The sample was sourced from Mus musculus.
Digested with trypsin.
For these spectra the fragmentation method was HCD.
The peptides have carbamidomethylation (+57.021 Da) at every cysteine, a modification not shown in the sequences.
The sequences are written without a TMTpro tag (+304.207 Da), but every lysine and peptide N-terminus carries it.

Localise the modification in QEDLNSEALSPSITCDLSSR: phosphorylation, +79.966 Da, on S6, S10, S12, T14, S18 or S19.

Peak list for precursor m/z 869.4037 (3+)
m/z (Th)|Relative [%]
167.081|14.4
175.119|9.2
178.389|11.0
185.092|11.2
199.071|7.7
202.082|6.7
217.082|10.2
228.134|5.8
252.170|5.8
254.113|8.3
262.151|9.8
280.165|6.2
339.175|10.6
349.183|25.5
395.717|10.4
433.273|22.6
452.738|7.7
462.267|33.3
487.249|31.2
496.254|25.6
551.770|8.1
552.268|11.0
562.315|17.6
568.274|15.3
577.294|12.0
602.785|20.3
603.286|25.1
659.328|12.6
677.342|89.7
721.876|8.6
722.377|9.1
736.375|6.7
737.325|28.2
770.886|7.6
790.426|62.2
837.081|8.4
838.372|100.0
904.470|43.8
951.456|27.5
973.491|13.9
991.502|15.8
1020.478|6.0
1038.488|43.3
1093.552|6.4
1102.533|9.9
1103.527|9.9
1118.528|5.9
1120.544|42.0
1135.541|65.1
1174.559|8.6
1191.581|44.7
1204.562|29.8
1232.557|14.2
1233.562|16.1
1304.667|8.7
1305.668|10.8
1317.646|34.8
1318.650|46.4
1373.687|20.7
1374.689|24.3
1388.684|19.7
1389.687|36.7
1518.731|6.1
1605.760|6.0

y10(2+) at 568.274 and y10 at 1135.541 can be explained by S10 but not by S12. A fit to b6 at 991.502, b7 at 1120.544 and b8 at 1191.581 is obtained with S10 and not with S6. Modification at S10 explains y7 at 838.372, y8 at 951.456 and y10 at 1135.541; modification at T14 does not. QEDLNSEALS[+79.9663]PSITCDLSSR, with S10 as the site.

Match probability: 0.99
Assigned peaks: y1 (175.119); y2 (262.151); y3 (349.183); y4 (462.267); y5 (577.294); y6 (737.325); y7 (838.372); y8 (951.456); y9 (1038.488); y10 (1135.541); y10(2+) (568.274); b1 (433.273); b2 (562.315); b3 (677.342); b4 (790.426); b5 (904.470); b6 (991.502); b7 (1120.544); b8 (1191.581); b9 (1304.667); y9-18 (1020.478); y11-98 (1204.562); y11-98(2+) (602.785); y12-98 (1317.646); y13-98 (1388.684); b3-18 (659.328); b6-18 (973.491); b7-18 (1102.533); b7-17 (1103.527); b8-17 (1174.559); b10-98 (1373.687); internal PS-18 (167.081); internal PS (185.092); internal SE-18 (199.071); internal NS (202.082); internal SE (217.082); internal LN (228.134); y11-98(2+)+i (603.286); b9+i (1305.668); y12-98+i (1318.650); b10-98+i (1374.689)